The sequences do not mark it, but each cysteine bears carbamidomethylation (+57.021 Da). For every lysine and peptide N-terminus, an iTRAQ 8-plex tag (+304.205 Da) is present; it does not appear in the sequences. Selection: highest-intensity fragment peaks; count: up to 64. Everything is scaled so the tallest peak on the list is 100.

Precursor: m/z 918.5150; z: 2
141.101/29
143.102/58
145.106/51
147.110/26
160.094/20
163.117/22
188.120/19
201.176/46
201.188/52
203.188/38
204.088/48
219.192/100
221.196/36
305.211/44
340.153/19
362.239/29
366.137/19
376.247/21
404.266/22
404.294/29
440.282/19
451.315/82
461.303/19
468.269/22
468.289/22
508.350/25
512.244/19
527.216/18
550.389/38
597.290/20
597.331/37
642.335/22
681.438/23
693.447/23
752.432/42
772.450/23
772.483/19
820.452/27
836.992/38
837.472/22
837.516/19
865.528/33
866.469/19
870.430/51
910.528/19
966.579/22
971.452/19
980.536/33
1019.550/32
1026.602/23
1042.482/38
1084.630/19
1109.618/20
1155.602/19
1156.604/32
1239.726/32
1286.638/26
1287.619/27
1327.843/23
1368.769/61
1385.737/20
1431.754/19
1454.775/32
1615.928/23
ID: YEGTDTAIMVK (90%)
Formula: C67[13C]14H134N18[15N]2O25S; Mass error: +10.6 ppm; Explained intensity: 21%; Backbone bonds with an ion: 7 of 10; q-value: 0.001; Observed mass: 1835.015 Da; Residues whose order the peaks leave open: E2-D5
Annotated peaks: 305.211 cleaved tag; 440.282 a1; 451.315 y1; 468.269 b1; 550.389 y2; 681.438 y3; 870.430 b5; 966.579 y6; 971.452 b6; 1042.482 b7; 1155.602 b8; 1286.638 b9

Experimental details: This sample is of Arachis hypogaea origin. Recorded for this sample: run type: fraction series; material: shell; extract: high-pH reversed-phase peptide fraction; itraq channels: mixed treatment conditions. The proteins were cleaved with trypsin. These spectra were measured on TripleTOF 5600.